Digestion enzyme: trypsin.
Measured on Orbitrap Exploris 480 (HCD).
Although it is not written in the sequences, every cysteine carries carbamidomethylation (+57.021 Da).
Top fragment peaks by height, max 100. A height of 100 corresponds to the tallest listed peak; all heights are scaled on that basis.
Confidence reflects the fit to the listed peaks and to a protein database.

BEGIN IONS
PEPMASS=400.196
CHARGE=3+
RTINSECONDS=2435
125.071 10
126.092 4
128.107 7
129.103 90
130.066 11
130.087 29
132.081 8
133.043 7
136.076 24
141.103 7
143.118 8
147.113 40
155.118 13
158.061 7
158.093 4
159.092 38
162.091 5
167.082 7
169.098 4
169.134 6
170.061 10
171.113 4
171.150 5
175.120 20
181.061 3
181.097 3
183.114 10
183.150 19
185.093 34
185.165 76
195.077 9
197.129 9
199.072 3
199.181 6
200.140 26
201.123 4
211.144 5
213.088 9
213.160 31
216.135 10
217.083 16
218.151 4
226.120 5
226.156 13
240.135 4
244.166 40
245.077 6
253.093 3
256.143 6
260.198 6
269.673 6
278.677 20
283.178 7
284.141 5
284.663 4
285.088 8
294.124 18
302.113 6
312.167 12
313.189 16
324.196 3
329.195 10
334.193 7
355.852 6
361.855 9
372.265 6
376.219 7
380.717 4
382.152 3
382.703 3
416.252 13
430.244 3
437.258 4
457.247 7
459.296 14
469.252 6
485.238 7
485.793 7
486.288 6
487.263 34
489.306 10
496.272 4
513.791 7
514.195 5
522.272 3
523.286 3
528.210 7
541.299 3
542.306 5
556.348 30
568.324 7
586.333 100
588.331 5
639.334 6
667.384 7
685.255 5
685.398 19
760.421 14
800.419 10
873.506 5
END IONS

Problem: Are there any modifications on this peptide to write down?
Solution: No, none.

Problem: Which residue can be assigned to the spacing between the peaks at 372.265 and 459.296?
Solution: Gap 87.031: serine (S), residue mass 87.032.

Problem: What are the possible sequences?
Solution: DPWDEPSKPK
Chance of being right: 0.99

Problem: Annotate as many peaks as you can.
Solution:
y1-H2O: 129.103
y1-NH3: 130.087
y1: 147.113
Imm-W: 159.092
a2: 185.093
b2-H2O: 195.077
b2: 213.088
y2-H2O: 226.156
y2: 244.166
y5-H2O^2: 269.673
y5^2: 278.677
int(PSK): 313.189
y6-H2O^2: 334.193
y9^3: 361.855
y3: 372.265
y4: 459.296
y8-NH3^2: 485.238
b4: 514.195
int(PWDE): 528.210
y5: 556.348
y6-H2O: 667.384
y7: 800.419